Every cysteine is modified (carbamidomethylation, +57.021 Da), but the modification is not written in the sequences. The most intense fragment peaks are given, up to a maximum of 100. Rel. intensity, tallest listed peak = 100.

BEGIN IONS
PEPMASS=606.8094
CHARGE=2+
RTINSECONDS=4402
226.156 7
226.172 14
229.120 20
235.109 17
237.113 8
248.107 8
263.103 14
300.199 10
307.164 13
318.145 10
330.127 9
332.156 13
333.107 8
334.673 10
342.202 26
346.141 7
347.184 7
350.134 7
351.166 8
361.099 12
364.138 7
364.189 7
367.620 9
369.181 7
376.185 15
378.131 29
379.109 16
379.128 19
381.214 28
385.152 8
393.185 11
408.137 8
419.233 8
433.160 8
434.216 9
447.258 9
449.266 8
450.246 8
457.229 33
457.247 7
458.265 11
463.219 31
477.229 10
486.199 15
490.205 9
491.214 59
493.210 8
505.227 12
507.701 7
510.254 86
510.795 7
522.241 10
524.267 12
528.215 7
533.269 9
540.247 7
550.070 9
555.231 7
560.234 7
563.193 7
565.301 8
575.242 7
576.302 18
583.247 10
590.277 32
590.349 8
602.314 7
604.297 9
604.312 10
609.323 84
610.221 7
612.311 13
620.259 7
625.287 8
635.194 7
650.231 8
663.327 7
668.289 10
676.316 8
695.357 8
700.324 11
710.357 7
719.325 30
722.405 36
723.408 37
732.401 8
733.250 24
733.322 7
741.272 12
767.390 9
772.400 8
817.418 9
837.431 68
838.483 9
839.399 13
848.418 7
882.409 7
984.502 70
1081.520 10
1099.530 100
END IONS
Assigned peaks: 381.214 y3 +YAK | 510.254 y4 +E | 609.323 y5 +V | 722.405 y6 +L | 837.431 y7 +D | 984.502 y8 +F | 1099.530 y9 +D | 229.120 b2 +ID | 376.185 b3 +F | 491.214 b4 +D | 604.297 b5 +L | 364.189 y3-NH3 | 1081.520 y9-H2O | 463.219 a4 | 576.302 a5 | 342.202 int(LVE) | 378.131 int(DFD) | 457.229 int(DLVE)
Proposed peptide: IDFDLVEYAK
Est. probability: 99%
Formula: C57H85N11O18 | Theoretical neutral mass: 1211.6074 Da | Backbone bonds with an ion: 7 of 9 | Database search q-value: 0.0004 | Neutral mass: 1211.604 Da | Stretches of unproven order: Y8-K10

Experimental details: Digestion protease: trypsin. These spectra were measured on timsTOF Pro.